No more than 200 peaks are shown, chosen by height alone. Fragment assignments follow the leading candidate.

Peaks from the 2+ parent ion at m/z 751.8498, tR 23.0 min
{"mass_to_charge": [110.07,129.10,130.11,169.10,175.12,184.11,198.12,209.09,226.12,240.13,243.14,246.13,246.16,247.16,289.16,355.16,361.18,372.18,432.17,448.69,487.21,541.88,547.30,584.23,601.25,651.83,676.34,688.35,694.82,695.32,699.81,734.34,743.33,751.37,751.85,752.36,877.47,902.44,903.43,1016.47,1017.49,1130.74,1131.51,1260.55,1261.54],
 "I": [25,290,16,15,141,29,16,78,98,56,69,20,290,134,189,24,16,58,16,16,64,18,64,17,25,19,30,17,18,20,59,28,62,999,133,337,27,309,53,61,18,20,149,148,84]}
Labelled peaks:
175.12: y1
226.12: b2-NH3
243.14: b2
355.16: b3-NH3
372.18: b3
487.21: b4
547.30: y5
584.23: b5-NH3
601.25: b5
676.34: y6
694.82: y12^2+
695.32: y12^2+ iso1
743.33: parent-NH3^2+
902.44: y8
1016.47: y9
1131.51: y10
1260.55: y11
Peptide call: NKEDNPEEGALMR
Confidence: 0.99
Chemical formula: C60H99N19O24S | Calculated mass: 1501.6831 Da | Mass error: +1.3 ppm | Matched intensity: 31% | Bonds covered: 8 of 12 | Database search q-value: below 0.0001

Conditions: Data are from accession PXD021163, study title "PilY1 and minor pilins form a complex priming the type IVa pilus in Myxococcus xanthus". Species sampled: Myxococcus xanthus DK 1622. Experimental condition: strain: DK1622 derivative. Peptides were generated by digestion with trypsin. Run on Q Exactive.